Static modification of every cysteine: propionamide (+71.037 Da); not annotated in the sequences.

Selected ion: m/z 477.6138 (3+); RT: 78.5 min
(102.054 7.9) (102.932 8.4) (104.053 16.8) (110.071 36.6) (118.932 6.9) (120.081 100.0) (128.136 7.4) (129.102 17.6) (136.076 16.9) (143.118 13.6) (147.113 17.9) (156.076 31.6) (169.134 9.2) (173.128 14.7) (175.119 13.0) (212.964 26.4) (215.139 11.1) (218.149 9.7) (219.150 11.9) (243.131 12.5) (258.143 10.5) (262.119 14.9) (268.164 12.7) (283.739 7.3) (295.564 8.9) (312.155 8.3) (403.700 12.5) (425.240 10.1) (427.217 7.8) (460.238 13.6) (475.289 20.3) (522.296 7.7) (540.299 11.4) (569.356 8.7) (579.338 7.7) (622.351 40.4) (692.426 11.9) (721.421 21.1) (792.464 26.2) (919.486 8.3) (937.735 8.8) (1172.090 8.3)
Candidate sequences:
  LESLPVAVFSLQK (confidence 0.99)
PTMs: none | Molecular formula: C67H111N15O19 | Mass error: +1.0 ppm | Matched intensity: 51% | Cleavages seen: 7 of 12 | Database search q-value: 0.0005 | Taxon: Bos taurus | Neutral mass: 1429.820 Da
Peak annotations: {"immonium E": 102.05, "immonium F": 120.08, "y_1-H2O": 129.10, "y_1": 147.11, "a_2": 215.14, "b_2": 243.13, "y_2-NH3": 258.14, "int(PVA)": 268.16, "b_3-H2O": 312.16, "b_4-H2O": 425.24, "int(ESLP)": 427.22, "y_4": 475.29, "b_5-H2O": 522.30, "b_5": 540.30, "y_5": 622.35, "y_6": 721.42, "y_7": 792.46}

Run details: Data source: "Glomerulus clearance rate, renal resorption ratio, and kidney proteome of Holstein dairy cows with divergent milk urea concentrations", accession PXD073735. The sample is from Bos taurus. Sample conditions: strain: German Holstein; material: kidney cortex and medulla; medium: total mixed ration, 15% crude protein. The digestion used trypsin. Instrument = Q Exactive HF.